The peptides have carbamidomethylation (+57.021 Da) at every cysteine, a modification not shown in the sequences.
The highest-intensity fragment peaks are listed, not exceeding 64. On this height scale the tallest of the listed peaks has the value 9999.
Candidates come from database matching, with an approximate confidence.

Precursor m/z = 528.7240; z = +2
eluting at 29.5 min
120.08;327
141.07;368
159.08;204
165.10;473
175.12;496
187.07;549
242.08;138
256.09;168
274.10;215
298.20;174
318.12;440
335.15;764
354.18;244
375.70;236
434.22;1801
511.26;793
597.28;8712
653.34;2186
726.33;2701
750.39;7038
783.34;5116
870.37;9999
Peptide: ADSGEYVCR - 99%
Molecular formula: C42H65N13O17S | Precursor error: -0.7 ppm | Explained intensity: 72% | Backbone bonds with an ion: 7 of 8 | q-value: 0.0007 | Protein's organism: Homo sapiens | Precursor neutral mass: 1055.433 Da | Cleavage: one end was not made by the enzyme | Residues the ladder does not order: A1-D2
Ions assigned:
159.08	a(2)
175.12	y(1)
187.07	b(2)
256.09	b(3)-H2O
274.10	b(3)
318.12	y(2)-NH3
335.15	y(2)
434.22	y(3)
597.28	y(4)
726.33	y(5)
783.34	y(6)
870.37	y(7)

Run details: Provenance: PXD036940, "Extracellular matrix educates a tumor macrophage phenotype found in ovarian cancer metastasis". This one is from Homo sapiens. Recorded for this sample: clinical group: ovarian cancer metastasis; extract: ECM enrichment, urea solubilization, trypsin digest. Protein cleavage by trypsin. What were the spectra measured on? Q Exactive.